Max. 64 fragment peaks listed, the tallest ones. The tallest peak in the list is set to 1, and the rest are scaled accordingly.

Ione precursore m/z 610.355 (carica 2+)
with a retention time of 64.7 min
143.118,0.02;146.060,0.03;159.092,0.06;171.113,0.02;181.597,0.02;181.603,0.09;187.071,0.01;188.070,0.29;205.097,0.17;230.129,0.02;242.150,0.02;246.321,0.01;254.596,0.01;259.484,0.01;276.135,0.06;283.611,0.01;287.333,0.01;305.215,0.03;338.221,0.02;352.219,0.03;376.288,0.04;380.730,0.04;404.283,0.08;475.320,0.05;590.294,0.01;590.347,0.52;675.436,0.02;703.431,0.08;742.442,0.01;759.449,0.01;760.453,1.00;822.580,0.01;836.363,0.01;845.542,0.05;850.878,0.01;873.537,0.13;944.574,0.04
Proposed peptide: [TMTpro]-VADIGLAAW (confidence 99%)
Mods: a TMTpro tag on the N-terminus
Formula: C51[13C]7H91N11[15N]2O15
Theoretical neutral mass: 1218.6933 Da
Observed mass: 1218.695 Da
Annotation:
143.118,0.02 <internal IG-CO>;146.060,0.03 <?>;159.092,0.06 <Imm-W>;171.113,0.02 <internal IG>;181.597,0.02 <?>;181.603,0.09 <?>;187.071,0.01 <internal AD>;188.070,0.29 <?>;205.097,0.17 <y1>;230.129,0.02 <?>;242.150,0.02 <internal GLA>;246.321,0.01 <?>;254.596,0.01 <?>;259.484,0.01 <?>;276.135,0.06 <y2>;283.611,0.01 <?>;287.333,0.01 <?>;305.215,0.03 <intact tag>;338.221,0.02 <?>;352.219,0.03 <?>;376.288,0.04 <a1>;380.730,0.04 <?>;404.283,0.08 <b1>;475.320,0.05 <b2>;590.294,0.01 <?>;590.347,0.52 <b3>;675.436,0.02 <a4>;703.431,0.08 <b4>;742.442,0.01 <b5-H2O>;759.449,0.01 <?>;760.453,1.00 <b5>;822.580,0.01 <?>;836.363,0.01 <?>;845.542,0.05 <a6>;850.878,0.01 <?>;873.537,0.13 <b6>;944.574,0.04 <b7>

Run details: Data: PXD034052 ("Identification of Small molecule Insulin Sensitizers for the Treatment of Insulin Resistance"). This sample is of Mus musculus origin. Peptides were produced with trypsin as the protease. Instrument: Orbitrap Eclipse (fragmentation by HCD).